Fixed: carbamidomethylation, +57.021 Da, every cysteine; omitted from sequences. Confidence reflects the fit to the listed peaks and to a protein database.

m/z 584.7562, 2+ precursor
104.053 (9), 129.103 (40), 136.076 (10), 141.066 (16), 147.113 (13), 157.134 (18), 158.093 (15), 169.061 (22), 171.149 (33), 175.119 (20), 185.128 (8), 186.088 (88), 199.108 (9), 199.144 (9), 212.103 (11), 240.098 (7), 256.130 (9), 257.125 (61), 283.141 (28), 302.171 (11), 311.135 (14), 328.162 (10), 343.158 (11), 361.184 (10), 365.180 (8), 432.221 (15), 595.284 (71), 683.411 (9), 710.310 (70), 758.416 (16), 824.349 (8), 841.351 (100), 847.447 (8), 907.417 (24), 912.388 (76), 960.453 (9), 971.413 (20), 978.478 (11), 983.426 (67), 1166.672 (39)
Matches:
1. ANAAMDYAGER: 99%
Theoretical neutral mass: 1167.4979 Da | Mass error: -0.0 ppm | Matched intensity: 64% | Bonds covered: 8 of 10 | Protein's organism: Trypanosoma brucei
Assignments:
m/z 841.351: y7
m/z 186.088: b2
m/z 912.388: y8
m/z 595.284: y5
m/z 710.310: y6
m/z 983.426: y9
m/z 257.125: b3
m/z 169.061: b2-NH3
m/z 175.119: y1
m/z 432.221: y4
m/z 158.093: a2
m/z 311.135: b4-NH3
m/z 136.076: Y immonium
m/z 328.162: b4
m/z 361.184: y3
m/z 104.053: M immonium
m/z 240.098: b3-NH3

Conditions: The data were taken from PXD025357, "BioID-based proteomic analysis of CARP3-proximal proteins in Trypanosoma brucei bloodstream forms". Sampled organism(s): Trypanosoma brucei. Experimental condition: material: cells; time: bloodstream form. Proteolysis was carried out with trypsin. Note that the instrument was Q Exactive. Peaks come from MaxQuant's processed lists, in which most multiply charged fragments are given as 1+.